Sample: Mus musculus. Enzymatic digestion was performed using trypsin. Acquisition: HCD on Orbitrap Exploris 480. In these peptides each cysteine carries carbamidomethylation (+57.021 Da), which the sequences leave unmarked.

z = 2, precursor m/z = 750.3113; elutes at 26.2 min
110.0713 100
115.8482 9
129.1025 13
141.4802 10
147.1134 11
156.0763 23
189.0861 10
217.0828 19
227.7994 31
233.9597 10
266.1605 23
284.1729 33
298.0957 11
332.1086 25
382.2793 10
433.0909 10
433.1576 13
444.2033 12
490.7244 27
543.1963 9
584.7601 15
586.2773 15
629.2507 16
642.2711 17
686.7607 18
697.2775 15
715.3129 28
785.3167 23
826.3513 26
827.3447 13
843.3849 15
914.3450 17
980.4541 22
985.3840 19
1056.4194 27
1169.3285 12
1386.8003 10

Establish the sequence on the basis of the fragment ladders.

The precursor, m/z 750.3113 with charge state 2+, has neutral mass 1498.608 Da.

Take water plus a proton (19.018) as the start and read the y series from the C-terminus:
y1 147.1134: +128.0956 = K
y2 284.1729: +137.0595 = H
y3 444.2033: +160.0304 = C(+57.02)
y5 586.2773: +142.0740 = a gap consistent with A + A
y6 715.3129: +129.0356 = E
y7 843.3849: +128.0720 = Q
y8 980.4541: +137.0692 = H
Last y ion to MH+: 519.16 = a gap of unknown composition

Here is the b series, read from the N-terminus and starting from a proton (1.007):
b2 217.0828: +216.0755 = maybe D + T, or E + S; order not shown
b3 332.1086: +115.0258 = D
b4 433.1576: +101.0490 = T
b 785.3167: +352.1591 = a gap of unknown composition
b 914.3450: +129.0283 = E
b 985.3840: +71.0390 = A
b 1056.4194: +71.0354 = A
Spacing between the final b ion and MH+ minus water: 425.19 = a gap of unknown composition

The complement of y 980.4541 lies 87.01 from b 433.1576: S

The steps fix {216.0755}DTSHQEAACHK, where a mass stands for residues that they leave open.

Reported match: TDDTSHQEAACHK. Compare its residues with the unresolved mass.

216.0755 Da is TD, whose residues add up to 216.075.
Calculated mass 1498.611 Da; observed 1498.608 Da.

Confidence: 0.99
Identified fragments:
110.07,immonium H
129.10,y1-H2O
147.11,y1
189.09,a2
217.08,b2
266.16,y2-H2O
284.17,y2
298.10,CH internal
332.11,b3
433.16,b4
444.20,y3
490.72,y8++
584.76,y10++
586.28,y5
642.27,y11++
715.31,y6
785.32,b7
826.35,y7-NH3
843.38,y7
914.35,b8
980.45,y8
985.38,b9
1056.42,b10